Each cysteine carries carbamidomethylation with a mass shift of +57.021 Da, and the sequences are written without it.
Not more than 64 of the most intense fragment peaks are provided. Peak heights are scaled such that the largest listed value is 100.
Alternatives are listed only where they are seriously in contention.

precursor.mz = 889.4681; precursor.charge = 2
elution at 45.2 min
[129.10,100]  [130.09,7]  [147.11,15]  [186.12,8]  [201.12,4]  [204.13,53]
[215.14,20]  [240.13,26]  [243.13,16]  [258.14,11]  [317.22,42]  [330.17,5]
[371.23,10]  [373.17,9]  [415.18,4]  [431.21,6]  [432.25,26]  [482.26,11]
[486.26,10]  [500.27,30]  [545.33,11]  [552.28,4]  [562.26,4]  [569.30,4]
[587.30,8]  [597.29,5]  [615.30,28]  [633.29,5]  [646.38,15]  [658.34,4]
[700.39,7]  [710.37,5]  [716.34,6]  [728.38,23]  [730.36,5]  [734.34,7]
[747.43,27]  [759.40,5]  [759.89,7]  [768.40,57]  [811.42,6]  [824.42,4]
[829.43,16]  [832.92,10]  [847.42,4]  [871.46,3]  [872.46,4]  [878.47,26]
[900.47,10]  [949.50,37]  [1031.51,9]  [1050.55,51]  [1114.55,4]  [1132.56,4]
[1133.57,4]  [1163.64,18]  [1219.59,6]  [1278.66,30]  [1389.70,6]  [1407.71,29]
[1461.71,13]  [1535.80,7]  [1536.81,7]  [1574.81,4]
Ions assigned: 147.11 y1 +K, 204.13 y2 +G, 317.22 y3 +I, 432.25 y4 +D, 545.33 y5 +L, 646.38 y6 +T, 747.43 y7 +T, 878.47 y8 +M, 949.50 y9 +A, 1050.55 y10 +T, 1163.64 y11 +L, 1278.66 y12 +D, 1407.71 y13 +E, 1535.80 y14 +K, 768.40 y14 2+, 832.92 y15 2+ +E, 243.13 b2 +LE, 371.23 b3 +K, 500.27 b4 +E, 615.30 b5 +D, 728.38 b6 +L, 829.43 b7 +T, 900.47 b8 +A, 1031.51 b9 +M, 1132.56 b10 +T, 1461.71 b13 +TLD, 1574.81 b14 +I, 129.10 y1-H2O, 130.09 y1-NH3, 186.12 y2-H2O, 1389.70 y13-H2O, 759.40 y14-H2O 2+, 759.89 y14-NH3 2+, 824.42 y15-NH3 2+, 482.26 b4-H2O, 597.29 b5-H2O, 710.37 b6-H2O, 811.42 b7-H2O, 1114.55 b10-H2O, 215.14 a2, 587.30 a5, 700.39 a6, 240.13 internal EK-H2O, 258.14 internal EK, 330.17 internal DLT, 373.17 internal KED, 431.21 internal TTLD, 486.26 internal KEDL, 1133.57 b10 isotope, 1536.81 y14 isotope
Peptide call: LEKEDLTAMTTLDIGK (99%)
Mods: none; Formula: C76H132N18O28S; Monoisotopic mass: 1776.9179 Da; Explained intensity: 93%; Bond coverage: 15 of 15; Species: Photorhabdus laumondii; Order not fixed by the main ion series: none

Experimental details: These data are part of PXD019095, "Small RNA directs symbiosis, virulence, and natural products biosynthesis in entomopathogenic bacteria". The sample originates from Photorhabdus laumondii. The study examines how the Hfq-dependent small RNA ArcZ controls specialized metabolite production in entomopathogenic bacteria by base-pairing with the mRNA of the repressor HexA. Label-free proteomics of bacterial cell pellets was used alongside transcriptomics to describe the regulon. Enzyme: trypsin. Acquisition was done on Q Exactive.